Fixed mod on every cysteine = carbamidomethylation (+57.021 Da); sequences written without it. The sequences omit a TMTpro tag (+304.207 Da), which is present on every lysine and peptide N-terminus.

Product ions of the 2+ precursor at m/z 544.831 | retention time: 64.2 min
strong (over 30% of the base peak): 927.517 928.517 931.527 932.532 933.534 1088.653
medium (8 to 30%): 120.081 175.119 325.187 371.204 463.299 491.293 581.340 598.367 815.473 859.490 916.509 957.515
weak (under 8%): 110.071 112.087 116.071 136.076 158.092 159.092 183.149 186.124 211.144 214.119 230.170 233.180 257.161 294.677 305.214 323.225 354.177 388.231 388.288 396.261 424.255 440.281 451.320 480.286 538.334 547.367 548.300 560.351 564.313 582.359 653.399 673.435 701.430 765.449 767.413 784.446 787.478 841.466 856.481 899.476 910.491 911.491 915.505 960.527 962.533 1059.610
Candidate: WPLAAAR - likely
Peak assignments:
175.119  y1
388.231  y4
598.367  y6
491.293  b1
701.430  b3
158.092  y1-17
371.204  y4-17
581.340  y6-17
463.299  a1
560.351  a2
673.435  a3
1088.653  p
112.087  immonium R-17
159.092  immonium W
305.214  whole tag

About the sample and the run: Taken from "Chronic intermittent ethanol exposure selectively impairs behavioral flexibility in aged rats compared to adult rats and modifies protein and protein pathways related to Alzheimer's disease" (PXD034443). The biological source of the sample is Rattus norvegicus. Conditions of this sample: material: hippocampus; time: young adult (8 weeks old at start); tmt mix: ethanol gavage and water gavage rats; fraction: 18. The protease used was trypsin. Tandem mass spectra were obtained on Q Exactive HF.